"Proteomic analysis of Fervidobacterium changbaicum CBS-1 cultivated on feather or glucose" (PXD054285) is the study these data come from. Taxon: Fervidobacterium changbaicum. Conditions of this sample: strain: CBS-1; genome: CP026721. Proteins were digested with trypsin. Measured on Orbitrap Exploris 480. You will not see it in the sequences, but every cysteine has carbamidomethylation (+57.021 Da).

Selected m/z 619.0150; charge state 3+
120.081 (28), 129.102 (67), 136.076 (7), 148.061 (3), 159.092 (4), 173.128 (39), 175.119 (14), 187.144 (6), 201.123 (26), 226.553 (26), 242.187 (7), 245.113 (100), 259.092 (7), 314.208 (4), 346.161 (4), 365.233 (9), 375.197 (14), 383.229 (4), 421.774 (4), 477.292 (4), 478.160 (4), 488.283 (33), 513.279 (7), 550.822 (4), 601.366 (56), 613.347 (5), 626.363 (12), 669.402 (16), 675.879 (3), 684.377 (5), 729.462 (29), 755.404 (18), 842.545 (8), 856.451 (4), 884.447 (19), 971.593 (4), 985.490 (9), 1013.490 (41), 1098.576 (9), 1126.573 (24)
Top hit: NRELLEEELKIIAER
Chance of being right: 99%
Modified residues: none; Elemental formula: C80H139N23O27; Calculated monoisotopic mass: 1854.0211 Da; Share of listed intensity explained: 50%; Cleavages seen: 10 of 14; Measured neutral mass: 1854.023 Da
Assigned peaks: {"y1": 175.119, "LK internal": 242.187, "EE internal": 259.092, "y6++": 365.233, "y3": 375.197, "y7++": 421.774, "y8-H2O++": 477.292, "y4": 488.283, "b4": 513.279, "y9++": 550.822, "y5": 601.366, "parent-NH3+++": 613.347, "b5": 626.363, "b11++": 684.377, "y6": 729.462, "b6": 755.404, "y7": 842.545, "a7": 856.451, "b7": 884.447, "y8": 971.593, "a8": 985.490, "b8": 1013.490, "a9": 1098.576, "b9": 1126.573}